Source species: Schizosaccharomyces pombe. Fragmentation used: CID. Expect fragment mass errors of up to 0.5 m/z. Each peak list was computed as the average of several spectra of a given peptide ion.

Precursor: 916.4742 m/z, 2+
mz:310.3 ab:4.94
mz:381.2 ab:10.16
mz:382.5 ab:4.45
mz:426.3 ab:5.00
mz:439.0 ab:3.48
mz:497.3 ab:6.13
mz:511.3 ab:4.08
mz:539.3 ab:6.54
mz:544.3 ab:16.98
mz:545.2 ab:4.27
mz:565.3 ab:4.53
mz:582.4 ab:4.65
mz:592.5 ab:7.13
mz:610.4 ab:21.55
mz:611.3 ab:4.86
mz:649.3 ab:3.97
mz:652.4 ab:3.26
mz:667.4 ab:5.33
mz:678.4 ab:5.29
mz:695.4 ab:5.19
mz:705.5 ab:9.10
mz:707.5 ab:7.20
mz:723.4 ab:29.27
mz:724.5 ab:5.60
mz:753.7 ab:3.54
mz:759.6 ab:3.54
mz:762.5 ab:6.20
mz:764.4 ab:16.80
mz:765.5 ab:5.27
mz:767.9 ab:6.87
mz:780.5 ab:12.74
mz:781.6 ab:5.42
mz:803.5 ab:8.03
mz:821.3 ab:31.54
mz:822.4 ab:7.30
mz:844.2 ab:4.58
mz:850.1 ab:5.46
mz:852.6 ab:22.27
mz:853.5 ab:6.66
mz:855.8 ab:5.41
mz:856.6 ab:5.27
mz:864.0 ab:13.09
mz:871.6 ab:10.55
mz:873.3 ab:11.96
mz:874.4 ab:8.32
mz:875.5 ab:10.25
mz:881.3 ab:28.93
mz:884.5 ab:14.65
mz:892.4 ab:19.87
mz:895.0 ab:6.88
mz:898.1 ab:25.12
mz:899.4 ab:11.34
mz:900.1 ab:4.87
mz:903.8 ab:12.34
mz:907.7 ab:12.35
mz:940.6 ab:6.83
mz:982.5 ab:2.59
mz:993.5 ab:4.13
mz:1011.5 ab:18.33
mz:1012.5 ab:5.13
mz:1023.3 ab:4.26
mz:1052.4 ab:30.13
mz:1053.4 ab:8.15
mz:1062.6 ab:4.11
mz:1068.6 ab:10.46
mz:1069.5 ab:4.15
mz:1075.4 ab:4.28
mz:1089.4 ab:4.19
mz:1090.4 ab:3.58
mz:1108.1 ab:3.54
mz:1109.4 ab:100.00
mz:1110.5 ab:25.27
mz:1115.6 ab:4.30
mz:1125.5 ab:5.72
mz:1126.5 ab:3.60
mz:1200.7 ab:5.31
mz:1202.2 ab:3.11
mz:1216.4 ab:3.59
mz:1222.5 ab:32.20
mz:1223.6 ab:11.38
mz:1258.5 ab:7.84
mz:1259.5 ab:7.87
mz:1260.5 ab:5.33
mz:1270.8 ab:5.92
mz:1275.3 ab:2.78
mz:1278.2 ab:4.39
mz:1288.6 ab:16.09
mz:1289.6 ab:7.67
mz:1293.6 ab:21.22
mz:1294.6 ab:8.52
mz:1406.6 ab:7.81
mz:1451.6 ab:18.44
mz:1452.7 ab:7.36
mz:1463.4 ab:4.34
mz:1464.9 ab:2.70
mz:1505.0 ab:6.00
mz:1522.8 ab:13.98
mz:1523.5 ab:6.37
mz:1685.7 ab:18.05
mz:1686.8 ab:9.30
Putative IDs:
1. ILAAGLAIGC(cam)AGGYYAYK (prob. 99%)
Modified residues: carbamidomethylation on C10
Theoretical neutral mass: 1830.9338 Da
Explained intensity: 64%
Cleavages seen: 15 of 17
From protein: Uncharacterized FAD-binding protein C17H9.12c (SPAC17H9.12c, O13809)
Protein positions: 12-29
Order not shown by the fragments: A4-G5
Assignments:
y3: 381.2
y4: 544.3
y6: 764.4
y7: 821.3
y8: 892.4
y9: 1052.4
y10: 1109.4
y11: 1222.5
y12: 1293.6
y13: 1406.6
y15++: 767.9
y16++: 803.5
b5: 426.3
b6: 539.3
b7: 610.4
b8: 723.4
b9: 780.5
b10: 940.6
b11: 1011.5
b12: 1068.6
b13: 1125.5
b14: 1288.6
b15: 1451.6
b16: 1522.8
b17: 1685.7
b8-H2O: 705.5
b9-H2O: 762.5
b11-H2O: 993.5
a6: 511.3
a7: 582.4
a8: 695.4
prec-H2O++: 907.7
y4 isotope: 545.2
b7 isotope: 611.3
b8 isotope: 724.5
y6 isotope: 765.5
b9 isotope: 781.6
y7 isotope: 822.4
b11 isotope: 1012.5
y9 isotope: 1053.4
b12 isotope: 1069.5
y10 isotope: 1110.5
b13 isotope: 1126.5
y11 isotope: 1223.6
b14 isotope: 1289.6
y12 isotope: 1294.6
b15 isotope: 1452.7
b17 isotope: 1686.8